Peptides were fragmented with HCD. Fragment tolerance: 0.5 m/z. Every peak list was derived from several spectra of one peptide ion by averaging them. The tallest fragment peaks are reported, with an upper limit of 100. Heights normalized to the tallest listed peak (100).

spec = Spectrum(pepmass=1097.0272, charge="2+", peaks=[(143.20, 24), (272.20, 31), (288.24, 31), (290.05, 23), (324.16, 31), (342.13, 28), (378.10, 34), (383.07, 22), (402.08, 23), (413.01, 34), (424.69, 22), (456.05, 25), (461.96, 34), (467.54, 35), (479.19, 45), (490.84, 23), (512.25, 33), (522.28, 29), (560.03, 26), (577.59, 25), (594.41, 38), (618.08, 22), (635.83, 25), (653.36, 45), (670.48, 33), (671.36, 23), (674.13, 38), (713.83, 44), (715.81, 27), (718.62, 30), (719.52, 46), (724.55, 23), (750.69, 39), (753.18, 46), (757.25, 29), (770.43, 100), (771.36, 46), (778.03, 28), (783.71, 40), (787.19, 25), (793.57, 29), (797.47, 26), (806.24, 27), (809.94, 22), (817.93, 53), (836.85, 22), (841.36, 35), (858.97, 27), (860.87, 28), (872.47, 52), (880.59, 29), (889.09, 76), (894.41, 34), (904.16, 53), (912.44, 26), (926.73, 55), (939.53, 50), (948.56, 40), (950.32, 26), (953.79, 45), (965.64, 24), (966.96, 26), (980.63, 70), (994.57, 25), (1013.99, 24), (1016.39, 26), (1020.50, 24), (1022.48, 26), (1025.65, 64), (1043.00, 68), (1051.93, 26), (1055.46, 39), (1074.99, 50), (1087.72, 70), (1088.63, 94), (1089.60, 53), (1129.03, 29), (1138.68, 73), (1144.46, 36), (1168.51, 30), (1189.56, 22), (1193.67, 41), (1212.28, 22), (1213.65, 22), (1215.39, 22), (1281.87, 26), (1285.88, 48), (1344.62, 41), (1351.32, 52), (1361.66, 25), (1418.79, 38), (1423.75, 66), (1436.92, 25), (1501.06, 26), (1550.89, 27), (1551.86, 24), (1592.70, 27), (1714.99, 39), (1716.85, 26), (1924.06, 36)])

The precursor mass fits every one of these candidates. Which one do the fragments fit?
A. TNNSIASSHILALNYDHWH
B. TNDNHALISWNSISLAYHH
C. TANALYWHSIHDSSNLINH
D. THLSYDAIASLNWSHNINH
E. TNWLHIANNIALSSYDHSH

Choice A, TNNSIASSHILALNYDHWH.

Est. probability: 0.99
Ion assignments: 324.16 [y2-H2O], 342.13 [y2], 479.19 [y3], 512.25 [b5-H2O], 594.41 [y4], 670.48 [b7-H2O], 757.25 [y5], 889.09 [y15²⁺], 912.44 [b9], 926.73 [b17²⁺], 1025.65 [b10], 1055.46 [y8], 1138.68 [b11], 1168.51 [y9], 1281.87 [y10], 1418.79 [y11], 1436.92 [b14], 1592.70 [y13], 1714.99 [b16]